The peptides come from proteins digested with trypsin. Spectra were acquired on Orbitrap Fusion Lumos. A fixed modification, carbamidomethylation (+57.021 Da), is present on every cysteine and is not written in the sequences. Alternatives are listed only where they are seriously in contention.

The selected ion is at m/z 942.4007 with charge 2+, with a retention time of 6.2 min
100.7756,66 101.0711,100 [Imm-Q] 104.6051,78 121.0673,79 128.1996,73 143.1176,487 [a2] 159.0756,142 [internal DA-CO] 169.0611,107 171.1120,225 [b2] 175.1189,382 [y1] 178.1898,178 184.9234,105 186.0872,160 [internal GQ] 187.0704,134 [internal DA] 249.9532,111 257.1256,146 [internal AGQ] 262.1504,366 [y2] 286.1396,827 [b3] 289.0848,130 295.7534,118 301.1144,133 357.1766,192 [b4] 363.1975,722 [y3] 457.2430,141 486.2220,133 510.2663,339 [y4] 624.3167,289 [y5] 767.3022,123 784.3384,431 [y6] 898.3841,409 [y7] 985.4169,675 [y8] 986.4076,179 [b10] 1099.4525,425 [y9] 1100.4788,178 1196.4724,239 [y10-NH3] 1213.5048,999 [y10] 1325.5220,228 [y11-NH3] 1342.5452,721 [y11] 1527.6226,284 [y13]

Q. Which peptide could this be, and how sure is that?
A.
1. GLDAGQENNSNCNFTSR (near certain, 99%)

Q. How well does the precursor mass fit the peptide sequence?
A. The error is +0.2 ppm, given a calculated m/z of 942.4005.

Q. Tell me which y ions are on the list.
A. y1, y2, y3, y4, y5, y6, y7, y8, y9, y10, y11 and y13.

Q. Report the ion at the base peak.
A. At m/z 1213.5048 the ion is y10, which denotes the last 10 residues (NNSNCNFTSR), charge 1+.